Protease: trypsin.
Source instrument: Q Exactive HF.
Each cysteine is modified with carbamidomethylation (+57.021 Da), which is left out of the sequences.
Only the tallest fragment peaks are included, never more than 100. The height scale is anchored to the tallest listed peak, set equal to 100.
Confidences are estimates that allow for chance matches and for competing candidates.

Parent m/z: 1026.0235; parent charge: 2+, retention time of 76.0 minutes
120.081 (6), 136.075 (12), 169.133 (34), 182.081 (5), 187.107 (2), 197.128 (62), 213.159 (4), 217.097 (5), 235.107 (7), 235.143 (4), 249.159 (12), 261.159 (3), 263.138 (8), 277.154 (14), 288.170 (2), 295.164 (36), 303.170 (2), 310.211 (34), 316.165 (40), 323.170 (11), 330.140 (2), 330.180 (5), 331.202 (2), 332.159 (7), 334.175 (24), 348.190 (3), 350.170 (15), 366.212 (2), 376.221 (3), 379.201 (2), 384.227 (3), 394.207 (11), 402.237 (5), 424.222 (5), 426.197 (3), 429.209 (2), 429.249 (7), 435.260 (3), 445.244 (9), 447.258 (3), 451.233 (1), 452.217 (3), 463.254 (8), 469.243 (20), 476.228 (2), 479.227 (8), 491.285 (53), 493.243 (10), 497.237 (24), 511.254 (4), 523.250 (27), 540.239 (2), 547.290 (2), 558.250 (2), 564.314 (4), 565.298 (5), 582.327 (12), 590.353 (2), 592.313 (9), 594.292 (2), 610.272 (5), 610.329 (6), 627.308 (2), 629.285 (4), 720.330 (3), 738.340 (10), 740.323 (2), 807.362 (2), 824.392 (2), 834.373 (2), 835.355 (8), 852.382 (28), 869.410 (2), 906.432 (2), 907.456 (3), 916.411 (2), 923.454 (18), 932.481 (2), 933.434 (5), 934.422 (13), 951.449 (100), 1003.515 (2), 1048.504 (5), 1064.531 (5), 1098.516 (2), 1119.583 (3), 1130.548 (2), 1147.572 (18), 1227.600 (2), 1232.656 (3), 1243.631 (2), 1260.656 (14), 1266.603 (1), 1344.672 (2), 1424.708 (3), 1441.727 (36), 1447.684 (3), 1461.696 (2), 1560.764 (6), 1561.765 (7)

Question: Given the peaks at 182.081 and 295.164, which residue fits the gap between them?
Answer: The gap is 113.083, which matches leucine or isoleucine (L/I), residue mass 113.084.

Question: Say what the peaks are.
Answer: 120.08 immonium F, 136.08 immonium Y, 182.08 y1, 217.10 b2-18, 235.11 b2, 277.15 y2-18, 295.16 y2, 310.21 internal PVL, 316.17 b3-18, 323.17 internal PPQ, 330.14 internal SQN, 332.16 internal SVY-18, 334.18 b3, 350.17 internal SVY, 376.22 y3-18, 394.21 internal PPQA, 426.20 internal PQAE, 429.21 internal SQNV, 463.25 internal SVYI, 469.24 a4, 479.23 b4-18, 491.29 y4, 497.24 b4, 523.25 internal PPQAE, 590.35 y5, 592.31 b5-18, 932.48 b8, 1003.52 b9, 1344.67 y12, 1424.71 y13-17, 1441.73 y13, 1461.70 b13, 1560.76 b14, 1561.77 b14+i

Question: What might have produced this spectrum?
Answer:
1. FSVYIPPQAESQNVPVLY | 99%

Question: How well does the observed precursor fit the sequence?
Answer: The calculated value is m/z 1026.0278, and the resulting error is -4.2 ppm.

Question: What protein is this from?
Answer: S-formylglutathione hydrolase (LOC116303122, A0A6P8IPS6, Actinia tenebrosa), residues 32 to 49.

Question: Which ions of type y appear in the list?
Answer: y1, y2, y4, y5, y12 and y13.